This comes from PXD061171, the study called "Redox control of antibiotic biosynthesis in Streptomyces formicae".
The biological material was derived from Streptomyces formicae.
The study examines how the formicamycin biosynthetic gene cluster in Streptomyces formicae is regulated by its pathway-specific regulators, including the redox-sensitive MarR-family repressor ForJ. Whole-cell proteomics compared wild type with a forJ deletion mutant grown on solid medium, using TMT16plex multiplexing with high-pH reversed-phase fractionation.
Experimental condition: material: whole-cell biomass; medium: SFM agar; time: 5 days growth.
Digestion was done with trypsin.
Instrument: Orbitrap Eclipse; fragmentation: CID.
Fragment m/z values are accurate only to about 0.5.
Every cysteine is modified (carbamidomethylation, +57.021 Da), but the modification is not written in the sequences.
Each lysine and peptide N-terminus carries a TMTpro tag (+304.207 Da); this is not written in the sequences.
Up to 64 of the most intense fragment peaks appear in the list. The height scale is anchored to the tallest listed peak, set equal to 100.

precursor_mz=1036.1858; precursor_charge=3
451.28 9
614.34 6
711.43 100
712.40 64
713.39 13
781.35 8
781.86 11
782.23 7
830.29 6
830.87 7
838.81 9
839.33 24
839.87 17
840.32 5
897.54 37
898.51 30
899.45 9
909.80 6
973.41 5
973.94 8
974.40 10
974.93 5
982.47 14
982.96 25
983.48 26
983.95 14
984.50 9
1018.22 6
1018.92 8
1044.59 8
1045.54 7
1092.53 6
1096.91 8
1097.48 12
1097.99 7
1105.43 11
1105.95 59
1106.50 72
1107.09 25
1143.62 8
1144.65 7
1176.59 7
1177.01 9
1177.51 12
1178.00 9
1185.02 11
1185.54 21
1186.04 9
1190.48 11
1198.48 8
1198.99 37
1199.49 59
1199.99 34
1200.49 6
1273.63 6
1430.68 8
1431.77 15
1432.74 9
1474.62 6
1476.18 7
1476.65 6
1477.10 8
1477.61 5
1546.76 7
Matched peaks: 451.28 -> y1 +K, 614.34 -> y2 +Y, 711.43 -> y3 +P, 897.54 -> y4 +W, 1044.59 -> y5 +F, 1143.62 -> y6 +V, 1430.68 -> y9 +GTE, 830.87 -> y11^2 +DD, 781.86 -> b12^2, 839.33 -> b13^2 +D, 982.47 -> b16^2 +GTE, 1105.95 -> b18^2 +VF, 1198.99 -> b19^2 +W, 973.41 -> b16-18^2, 1045.54 -> y5 13C, 1144.65 -> y6 13C
Best hit: VQFASGANHTEDDGTEVFWPYK
Estimated confidence: 0.90
Elemental formula: C129[13C]14H206N30[15N]4O43
Explained intensity: 33%
Bond coverage: 9 of 21
Organism: Streptomyces formicae
Measured neutral mass: 3105.536 Da